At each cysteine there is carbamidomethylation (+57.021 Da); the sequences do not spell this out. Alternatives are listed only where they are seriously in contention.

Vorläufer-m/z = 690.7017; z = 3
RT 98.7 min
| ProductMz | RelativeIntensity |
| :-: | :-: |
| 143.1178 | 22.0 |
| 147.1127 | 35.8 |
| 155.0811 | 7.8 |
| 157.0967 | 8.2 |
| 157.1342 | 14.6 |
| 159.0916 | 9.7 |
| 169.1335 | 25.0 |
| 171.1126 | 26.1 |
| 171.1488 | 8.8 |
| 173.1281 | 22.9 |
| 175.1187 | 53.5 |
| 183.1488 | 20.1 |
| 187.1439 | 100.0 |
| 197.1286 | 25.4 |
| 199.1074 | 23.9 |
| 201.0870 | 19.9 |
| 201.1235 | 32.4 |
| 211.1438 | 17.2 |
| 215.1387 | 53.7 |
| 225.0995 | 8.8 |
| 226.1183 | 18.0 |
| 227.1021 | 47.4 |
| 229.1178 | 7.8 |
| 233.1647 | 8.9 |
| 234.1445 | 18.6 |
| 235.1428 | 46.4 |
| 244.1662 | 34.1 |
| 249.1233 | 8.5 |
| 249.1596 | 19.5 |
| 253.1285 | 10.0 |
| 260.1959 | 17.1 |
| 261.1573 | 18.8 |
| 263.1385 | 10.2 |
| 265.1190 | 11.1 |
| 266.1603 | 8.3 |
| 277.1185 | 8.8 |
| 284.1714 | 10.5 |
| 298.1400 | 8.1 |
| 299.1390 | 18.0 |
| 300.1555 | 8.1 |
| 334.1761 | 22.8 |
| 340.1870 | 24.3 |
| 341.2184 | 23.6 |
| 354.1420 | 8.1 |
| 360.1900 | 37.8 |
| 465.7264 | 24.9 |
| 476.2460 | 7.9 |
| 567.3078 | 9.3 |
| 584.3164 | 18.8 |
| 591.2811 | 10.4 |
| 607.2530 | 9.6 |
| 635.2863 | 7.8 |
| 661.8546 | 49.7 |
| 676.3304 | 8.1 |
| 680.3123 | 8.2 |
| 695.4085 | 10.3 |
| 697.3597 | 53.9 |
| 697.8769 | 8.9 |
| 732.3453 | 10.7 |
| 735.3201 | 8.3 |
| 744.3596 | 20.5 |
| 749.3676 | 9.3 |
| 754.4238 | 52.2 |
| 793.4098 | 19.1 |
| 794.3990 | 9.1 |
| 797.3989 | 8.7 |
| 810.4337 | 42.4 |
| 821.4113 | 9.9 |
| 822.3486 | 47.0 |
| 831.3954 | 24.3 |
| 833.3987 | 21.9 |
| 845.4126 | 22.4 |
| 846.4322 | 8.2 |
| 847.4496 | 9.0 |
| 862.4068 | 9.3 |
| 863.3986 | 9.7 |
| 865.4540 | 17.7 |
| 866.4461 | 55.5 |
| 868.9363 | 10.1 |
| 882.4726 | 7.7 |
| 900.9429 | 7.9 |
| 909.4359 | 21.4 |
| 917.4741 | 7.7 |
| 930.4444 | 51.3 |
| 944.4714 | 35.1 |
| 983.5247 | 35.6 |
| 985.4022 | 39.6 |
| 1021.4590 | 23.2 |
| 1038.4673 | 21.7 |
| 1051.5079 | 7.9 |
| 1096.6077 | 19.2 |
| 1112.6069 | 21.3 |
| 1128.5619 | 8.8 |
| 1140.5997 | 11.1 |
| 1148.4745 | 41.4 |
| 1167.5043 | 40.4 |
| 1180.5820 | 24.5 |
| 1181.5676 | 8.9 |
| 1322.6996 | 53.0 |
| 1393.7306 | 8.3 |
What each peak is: {"187.1439": "a2+", "215.1387": "b2+", "1322.6996": "y12+", "754.4238": "y7+", "661.8546": "y12++", "360.1900": "b3-H2O+", "147.1127": "y1+", "983.5247": "y9+", "197.1286": "b2-H2O+", "340.1870": "int PEL", "334.1761": "int YVA", "1096.6077": "y10+", "584.3164": "y5+", "865.4540": "y8-NH3+", "284.1714": "y2+", "266.1603": "y2-H2O+", "1393.7306": "y13+", "298.1400": "int EAP", "300.1555": "int VAE", "882.4726": "y8+"}
Proposed sequence: LTYVAEAPELTQGLSNVHK (confident)
Modified residues: none
Elemental formula: C92H148N24O30
Theoretical neutral mass: 2069.0793 Da
Backbone bonds with an ion: 10 of 18
Protein match: Nitric oxide synthase 1 (Nos1, Q9Z0J4)
Location: 971-989

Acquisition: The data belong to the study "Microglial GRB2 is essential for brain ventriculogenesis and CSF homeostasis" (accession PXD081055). The biological material was derived from Mus musculus. Conditions of this sample: material: whole brain; genotype: wild type (Grb2 fl/fl control). Proteins were digested with trypsin. The mass spectrometer used was Q Exactive Plus, with HCD as the fragmentation method.